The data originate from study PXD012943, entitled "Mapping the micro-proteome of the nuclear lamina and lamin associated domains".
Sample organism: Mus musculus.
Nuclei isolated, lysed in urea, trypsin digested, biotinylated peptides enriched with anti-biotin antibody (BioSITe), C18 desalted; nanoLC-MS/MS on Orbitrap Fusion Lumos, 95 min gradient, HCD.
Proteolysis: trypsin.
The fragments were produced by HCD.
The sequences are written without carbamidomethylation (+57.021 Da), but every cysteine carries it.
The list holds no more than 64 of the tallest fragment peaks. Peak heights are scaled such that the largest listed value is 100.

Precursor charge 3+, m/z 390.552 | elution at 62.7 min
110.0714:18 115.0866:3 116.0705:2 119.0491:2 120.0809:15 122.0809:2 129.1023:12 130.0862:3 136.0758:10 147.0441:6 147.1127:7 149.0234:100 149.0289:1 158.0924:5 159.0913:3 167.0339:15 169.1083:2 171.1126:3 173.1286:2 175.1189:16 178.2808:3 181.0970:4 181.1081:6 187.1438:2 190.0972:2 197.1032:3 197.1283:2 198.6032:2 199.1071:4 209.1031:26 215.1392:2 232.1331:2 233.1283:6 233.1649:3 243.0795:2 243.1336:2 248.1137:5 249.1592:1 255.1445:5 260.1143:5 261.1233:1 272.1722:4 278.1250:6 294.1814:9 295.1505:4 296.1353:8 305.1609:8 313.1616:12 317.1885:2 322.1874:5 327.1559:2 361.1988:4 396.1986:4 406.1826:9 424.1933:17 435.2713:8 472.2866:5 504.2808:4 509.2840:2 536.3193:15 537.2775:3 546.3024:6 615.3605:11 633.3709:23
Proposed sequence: HASQLPTLFR - 99%
Mods: none | Molecular formula: C53H84N16O14 | Bonds covered: 8 of 9 | Neutral mass: 1168.634 Da | Stretches of unproven order: H1-A2
Fragment annotation: 110.0714 is immonium H | 120.0809 is immonium F | 158.0924 is y1-NH3 | 171.1126 is int PT-CO | 175.1189 is y1 | 181.0970 is int PT-H2O | 181.1081 is a2 | 187.1438 is int TL-CO | 197.1283 is int TL-H2O | 199.1071 is int PT | 209.1031 is b2 | 215.1392 is int TL | 278.1250 is b3-H2O | 296.1353 is b3 | 305.1609 is y2-NH3 | 317.1885 is y5 2+ | 322.1874 is y2 | 396.1986 is a4 | 406.1826 is b4-H2O | 424.1933 is b4 | 435.2713 is y3 | 509.2840 is a5 | 536.3193 is y4 | 537.2775 is b5 | 615.3605 is y5-H2O | 633.3709 is y5